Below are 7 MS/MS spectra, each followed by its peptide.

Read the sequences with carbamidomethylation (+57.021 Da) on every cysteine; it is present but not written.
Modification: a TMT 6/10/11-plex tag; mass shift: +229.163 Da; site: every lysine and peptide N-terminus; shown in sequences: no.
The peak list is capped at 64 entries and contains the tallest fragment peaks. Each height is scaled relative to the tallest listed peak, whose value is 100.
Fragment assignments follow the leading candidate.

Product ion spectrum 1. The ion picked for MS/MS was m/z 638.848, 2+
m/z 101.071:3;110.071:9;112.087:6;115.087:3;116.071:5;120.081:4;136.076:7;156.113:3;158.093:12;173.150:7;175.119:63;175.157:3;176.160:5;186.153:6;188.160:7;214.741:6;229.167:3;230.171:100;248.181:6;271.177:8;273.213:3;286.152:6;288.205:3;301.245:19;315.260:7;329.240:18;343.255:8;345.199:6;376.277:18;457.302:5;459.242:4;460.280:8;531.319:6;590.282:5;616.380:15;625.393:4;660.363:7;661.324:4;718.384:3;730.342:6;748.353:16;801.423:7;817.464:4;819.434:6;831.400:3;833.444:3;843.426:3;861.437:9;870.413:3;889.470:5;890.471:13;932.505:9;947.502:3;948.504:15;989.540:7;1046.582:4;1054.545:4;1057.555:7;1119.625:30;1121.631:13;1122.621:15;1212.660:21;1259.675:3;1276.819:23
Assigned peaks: 175.119 (y1); 616.380 (y5); 932.505 (y8); 345.199 (b1); 459.242 (b2); 590.282 (b3); 661.324 (b4); 748.353 (b5); 861.437 (b6); 158.093 (y1-NH3); 286.152 (y2-NH3); 730.342 (b5-H2O); 843.426 (b6-H2O); 833.444 (a6); 101.071 (immonium Q); 112.087 (immonium R-NH3); 230.171 (whole tag)
Candidates:
- DNMASLIQR [99%]
Formula: C50[13C]4H94N15[15N]O17S; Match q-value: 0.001

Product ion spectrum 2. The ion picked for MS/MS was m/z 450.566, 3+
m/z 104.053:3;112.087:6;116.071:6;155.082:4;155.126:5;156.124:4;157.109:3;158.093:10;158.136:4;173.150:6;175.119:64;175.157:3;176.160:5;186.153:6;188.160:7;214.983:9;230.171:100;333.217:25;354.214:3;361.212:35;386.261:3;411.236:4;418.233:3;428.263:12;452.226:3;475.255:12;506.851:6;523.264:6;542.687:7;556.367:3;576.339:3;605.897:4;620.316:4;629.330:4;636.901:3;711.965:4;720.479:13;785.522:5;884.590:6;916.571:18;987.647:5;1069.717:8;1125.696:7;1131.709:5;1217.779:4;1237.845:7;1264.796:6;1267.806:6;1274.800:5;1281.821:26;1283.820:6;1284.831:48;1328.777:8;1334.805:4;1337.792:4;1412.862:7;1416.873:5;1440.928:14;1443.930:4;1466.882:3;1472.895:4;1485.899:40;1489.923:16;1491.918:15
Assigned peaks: 175.119 (y1); 452.226 (y4); 523.264 (y5); 620.316 (y6); 418.233 (b2); 475.255 (b3); 629.330 (b5); 157.109 (y1-H2O); 158.093 (y1-NH3); 104.053 (immonium M); 112.087 (immonium R-NH3); 230.171 (whole tag)
Candidates:
- GMGPGTPAGYGR [98%]
Formula: C55[13C]4H93N16[15N]O17S; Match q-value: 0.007

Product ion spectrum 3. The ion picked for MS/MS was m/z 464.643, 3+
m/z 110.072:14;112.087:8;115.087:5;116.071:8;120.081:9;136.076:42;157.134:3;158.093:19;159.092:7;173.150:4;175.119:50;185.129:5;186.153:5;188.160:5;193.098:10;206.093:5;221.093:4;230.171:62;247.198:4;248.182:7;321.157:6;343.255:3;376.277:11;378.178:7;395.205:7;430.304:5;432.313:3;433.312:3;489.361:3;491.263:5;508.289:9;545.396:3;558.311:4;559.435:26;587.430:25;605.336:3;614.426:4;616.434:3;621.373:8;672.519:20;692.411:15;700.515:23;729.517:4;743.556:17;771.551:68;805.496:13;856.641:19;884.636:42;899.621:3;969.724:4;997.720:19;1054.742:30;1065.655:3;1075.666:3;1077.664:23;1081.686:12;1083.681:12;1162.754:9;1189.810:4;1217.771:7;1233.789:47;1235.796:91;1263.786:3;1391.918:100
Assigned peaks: 175.119 (y1); 395.205 (y3); 508.289 (y4); 621.373 (y5); 692.411 (y6); 805.496 (y7); 587.430 (b1); 700.515 (b2); 771.551 (b3); 884.636 (b4); 997.720 (b5); 1054.742 (b6); 158.093 (y1-NH3); 321.157 (y2-NH3); 378.178 (y3-NH3); 491.263 (y4-NH3); 559.435 (a1); 672.519 (a2); 743.556 (a3); 856.641 (a4); 969.724 (a5); 1391.918 (p); 157.134 (int(IA-CO)); 185.129 (int(IA)); 193.098 (int(GY-CO)); 221.093 (int(GY)); 112.087 (immonium R-NH3); 136.076 (immonium Y); 230.171 (whole tag)
Candidates:
- KIAILGYR [99%]
Formula: C60[13C]8H116N14[15N]2O14; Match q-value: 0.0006

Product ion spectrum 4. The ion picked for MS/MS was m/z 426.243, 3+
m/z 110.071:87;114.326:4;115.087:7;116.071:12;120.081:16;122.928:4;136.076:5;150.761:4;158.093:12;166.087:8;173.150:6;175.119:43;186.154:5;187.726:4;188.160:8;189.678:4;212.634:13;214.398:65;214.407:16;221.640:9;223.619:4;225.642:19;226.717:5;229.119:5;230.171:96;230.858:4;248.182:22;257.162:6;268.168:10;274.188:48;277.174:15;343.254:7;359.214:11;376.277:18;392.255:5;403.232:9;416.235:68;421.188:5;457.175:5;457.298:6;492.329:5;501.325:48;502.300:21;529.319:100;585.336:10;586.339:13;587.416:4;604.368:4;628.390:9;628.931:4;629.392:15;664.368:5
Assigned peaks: 175.119 (y1); 274.188 (y2); 403.232 (y3); 502.300 (y4); 359.214 (b1); 416.235 (b2); 529.319 (b3); 628.390 (b4); 158.093 (y1-NH3); 257.162 (y2-NH3); 585.336 (y5-CH4SO); 501.325 (a3); 230.171 (whole tag)
Candidates:
- EGLVM[+15.9949]VEVR [99%]
Formula: C52[13C]4H98N13[15N]O17S; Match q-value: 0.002

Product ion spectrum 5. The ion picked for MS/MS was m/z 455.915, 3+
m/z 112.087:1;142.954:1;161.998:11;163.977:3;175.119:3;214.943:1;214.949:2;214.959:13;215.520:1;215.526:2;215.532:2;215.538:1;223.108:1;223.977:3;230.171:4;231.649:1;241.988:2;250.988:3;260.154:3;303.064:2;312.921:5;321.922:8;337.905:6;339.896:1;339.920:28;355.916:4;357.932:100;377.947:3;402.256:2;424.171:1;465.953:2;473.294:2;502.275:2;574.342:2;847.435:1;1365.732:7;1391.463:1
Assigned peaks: 175.119 (y1); 260.154 (y4++); 402.256 (b2); 473.294 (b3); 574.342 (b4); 847.435 (b7); 502.275 (y4-NH3); 1365.732 (p); 112.087 (immonium R-NH3); 230.171 (whole tag)
Candidates:
- TAATASDSTRR [90%]
Formula: C51[13C]4H97N18[15N]O21; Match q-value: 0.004

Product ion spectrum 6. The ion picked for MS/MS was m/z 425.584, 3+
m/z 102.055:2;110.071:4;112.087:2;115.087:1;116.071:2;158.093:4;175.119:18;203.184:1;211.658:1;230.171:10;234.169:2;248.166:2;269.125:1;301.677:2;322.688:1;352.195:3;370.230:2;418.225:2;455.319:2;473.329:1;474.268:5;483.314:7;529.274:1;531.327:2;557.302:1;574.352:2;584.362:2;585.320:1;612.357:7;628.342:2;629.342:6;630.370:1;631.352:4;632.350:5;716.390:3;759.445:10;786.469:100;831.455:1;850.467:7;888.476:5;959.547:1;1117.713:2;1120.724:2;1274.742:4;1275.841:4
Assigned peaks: 175.119 (y1); 531.327 (y5); 301.677 (b3++); 831.455 (b6); 888.476 (b7); 158.093 (y1-NH3); 585.320 (b3-NH3); 574.352 (a3); 1274.742 (p); 102.055 (immonium E); 112.087 (immonium R-NH3); 230.171 (whole tag)
Candidates:
- RSEAASGVLR [90%]
Formula: C50[13C]4H96N17[15N]O17; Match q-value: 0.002

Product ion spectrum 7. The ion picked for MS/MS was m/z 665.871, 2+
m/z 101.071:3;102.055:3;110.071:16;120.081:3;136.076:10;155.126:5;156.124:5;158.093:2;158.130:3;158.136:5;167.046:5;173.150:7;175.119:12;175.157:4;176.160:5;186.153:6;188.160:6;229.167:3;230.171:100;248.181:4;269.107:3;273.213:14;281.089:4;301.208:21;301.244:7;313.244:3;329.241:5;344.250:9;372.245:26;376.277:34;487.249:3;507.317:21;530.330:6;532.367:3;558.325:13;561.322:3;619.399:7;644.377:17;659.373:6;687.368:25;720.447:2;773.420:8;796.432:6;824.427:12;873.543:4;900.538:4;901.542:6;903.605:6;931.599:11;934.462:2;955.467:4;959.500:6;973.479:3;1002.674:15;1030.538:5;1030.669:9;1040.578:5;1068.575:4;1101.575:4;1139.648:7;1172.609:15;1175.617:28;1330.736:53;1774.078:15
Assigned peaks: 376.277 (y1); 507.317 (y2); 644.377 (y3); 773.420 (y4); 959.500 (y5); 1030.538 (y6); 301.208 (b1); 372.245 (b2); 558.325 (b3); 687.368 (b4); 824.427 (b5); 955.467 (b6); 273.213 (a1); 344.250 (a2); 530.330 (a3); 659.373 (a4); 796.432 (a5); 1330.736 (p); 102.055 (immonium E); 110.071 (immonium H); 230.171 (whole tag)
Candidates:
- AAWEHMK [99%]
Formula: C55[13C]8H97N13[15N]2O14S; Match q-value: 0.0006

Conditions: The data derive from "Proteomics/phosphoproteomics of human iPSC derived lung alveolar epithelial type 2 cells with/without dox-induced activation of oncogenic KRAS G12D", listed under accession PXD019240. Sample organism: Homo sapiens. The protease used was trypsin. Spectra were acquired on Q Exactive HF-X. Fragments with a clear isotope pattern were recalculated as singly charged ions.